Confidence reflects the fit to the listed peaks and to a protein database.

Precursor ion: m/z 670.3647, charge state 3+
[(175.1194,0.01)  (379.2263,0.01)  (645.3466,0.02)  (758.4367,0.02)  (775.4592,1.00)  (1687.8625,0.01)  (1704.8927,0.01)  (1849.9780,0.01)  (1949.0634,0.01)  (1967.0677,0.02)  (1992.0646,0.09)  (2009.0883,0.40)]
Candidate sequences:
* (itraq8)-GLPGERGRP(ox)GAP(ox)GPAGAR [25%]
Precursor neutral mass: 2008.072 Da
What each peak is:
y1: 175.1194
b5: 758.4367
p: 2009.0883

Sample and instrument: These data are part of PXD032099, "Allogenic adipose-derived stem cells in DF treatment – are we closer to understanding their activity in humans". The material is from Homo sapiens. Sample details: material: wound scraping; clinical group: neuropathic diabetic foot ulcer. Enzymatic digestion was performed using trypsin. Instrument of acquisition: Q Exactive. Processing: isotope clusters collapsed and converted to charge 1; other peaks left as measured.